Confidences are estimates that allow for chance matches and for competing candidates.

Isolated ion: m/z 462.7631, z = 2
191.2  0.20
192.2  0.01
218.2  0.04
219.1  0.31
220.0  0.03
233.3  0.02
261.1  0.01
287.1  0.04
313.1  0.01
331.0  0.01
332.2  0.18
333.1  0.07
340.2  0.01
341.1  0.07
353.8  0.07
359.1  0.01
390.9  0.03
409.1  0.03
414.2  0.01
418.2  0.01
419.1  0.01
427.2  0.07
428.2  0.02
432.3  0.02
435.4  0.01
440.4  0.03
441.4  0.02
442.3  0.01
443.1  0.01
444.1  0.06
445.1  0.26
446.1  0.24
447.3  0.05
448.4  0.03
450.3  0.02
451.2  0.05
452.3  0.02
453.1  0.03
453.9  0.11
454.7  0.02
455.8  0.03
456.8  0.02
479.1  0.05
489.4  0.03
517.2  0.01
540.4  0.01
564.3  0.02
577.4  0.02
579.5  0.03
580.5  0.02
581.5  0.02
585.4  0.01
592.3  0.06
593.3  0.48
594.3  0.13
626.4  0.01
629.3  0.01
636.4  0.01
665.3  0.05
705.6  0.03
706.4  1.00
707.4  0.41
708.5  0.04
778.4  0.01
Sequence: AFLFLDAK
Conf.: 99%
Lower-ranked matches: none found
Mods: none
Share of listed intensity explained: 59%
Cleavages seen: 6 of 7
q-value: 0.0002
Source protein: Protein disulfide-isomerase (KP509_01G011100, A0A8T2VI33)
Protein's organism: Ceratopteris richardii
Annotation:
- 191.2: a2+
- 218.2: y2+
- 219.1: b2+
- 332.2: b3+
- 333.1: y3+
- 353.8: y6++
- 427.2: y7++
- 451.2: a4+
- 453.9: parent-H2O++
- 479.1: b4+
- 592.3: b5+
- 593.3: y5+
- 594.3: y5+ isotope
- 706.4: y6+

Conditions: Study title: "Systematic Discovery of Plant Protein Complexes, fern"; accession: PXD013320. Sample species: Ceratopteris richardii. Experimental condition: run type: fraction series; material: frond extract; extract: native extract, size exclusion chromatography. Enzyme: trypsin. Instrument | Orbitrap Fusion. Low-resolution MS/MS; allow 0.5 m/z on fragment masses.